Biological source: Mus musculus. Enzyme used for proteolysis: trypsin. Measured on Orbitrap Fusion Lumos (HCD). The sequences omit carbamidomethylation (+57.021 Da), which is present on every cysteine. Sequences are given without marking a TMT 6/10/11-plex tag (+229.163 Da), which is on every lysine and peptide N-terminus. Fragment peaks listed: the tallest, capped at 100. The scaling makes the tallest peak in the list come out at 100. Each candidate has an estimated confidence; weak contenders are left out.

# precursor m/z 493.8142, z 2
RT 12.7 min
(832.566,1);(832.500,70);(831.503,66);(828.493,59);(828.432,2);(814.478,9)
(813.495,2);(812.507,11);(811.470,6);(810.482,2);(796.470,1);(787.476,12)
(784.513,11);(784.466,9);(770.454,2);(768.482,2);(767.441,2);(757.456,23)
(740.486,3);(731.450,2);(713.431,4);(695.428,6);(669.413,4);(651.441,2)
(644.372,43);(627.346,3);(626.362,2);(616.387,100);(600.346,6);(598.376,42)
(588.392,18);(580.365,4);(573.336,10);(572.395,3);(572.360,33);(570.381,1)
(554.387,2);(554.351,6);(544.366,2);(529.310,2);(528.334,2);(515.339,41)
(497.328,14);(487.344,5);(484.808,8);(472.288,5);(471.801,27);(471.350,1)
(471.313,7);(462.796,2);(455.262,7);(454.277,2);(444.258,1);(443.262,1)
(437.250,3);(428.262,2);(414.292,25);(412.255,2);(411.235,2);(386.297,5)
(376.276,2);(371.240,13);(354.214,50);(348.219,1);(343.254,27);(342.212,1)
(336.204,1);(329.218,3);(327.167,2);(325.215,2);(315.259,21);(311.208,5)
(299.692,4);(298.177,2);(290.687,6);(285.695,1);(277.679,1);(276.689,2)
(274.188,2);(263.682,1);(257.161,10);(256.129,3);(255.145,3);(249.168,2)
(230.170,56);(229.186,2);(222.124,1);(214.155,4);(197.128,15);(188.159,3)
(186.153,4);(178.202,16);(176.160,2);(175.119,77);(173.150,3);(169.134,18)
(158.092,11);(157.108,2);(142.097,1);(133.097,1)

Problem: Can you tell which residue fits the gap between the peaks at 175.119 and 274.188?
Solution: The separation is 99.069, consistent with valine (V) at residue mass 99.068.

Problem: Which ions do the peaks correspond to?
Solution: 175.119 [y1 +R] | 274.188 [y2 +V] | 371.240 [y3 +P] | 472.288 [y4 +T] | 573.336 [y5 +T] | 644.372 [y6 +A] | 343.254 [b1 +L] | 414.292 [b2 +A] | 515.339 [b3 +T] | 616.387 [b4 +T] | 812.507 [b6 +PV] | 157.108 [y1-H2O] | 158.092 [y1-NH3] | 257.161 [y2-NH3] | 354.214 [y3-NH3] | 454.277 [y4-H2O] | 455.262 [y4-NH3] | 626.362 [y6-H2O] | 627.346 [y6-NH3] | 497.328 [b3-H2O] | 598.376 [b4-H2O] | 695.428 [b5-H2O] | 315.259 [a1] | 386.297 [a2] | 487.344 [a3] | 588.392 [a4] | 784.513 [a6] | 484.808 [precursor-H2O(2+)] | 169.134 [int(PV-CO)] | 197.128 [int(PV)] | 298.177 [int(TPV)] | 230.170 [tag ion]

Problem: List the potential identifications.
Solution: LATTPVR
ID confidence: 99%
Next best: none found

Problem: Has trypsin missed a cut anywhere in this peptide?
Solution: Zero.

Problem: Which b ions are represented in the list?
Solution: b1, b2, b3, b4 and b6.

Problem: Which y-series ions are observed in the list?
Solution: y1, y2, y3, y4, y5 and y6.

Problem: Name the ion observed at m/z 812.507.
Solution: The m/z 812.507 peak is b6, meaning the first 6 residues (LATTPV), charge 1+.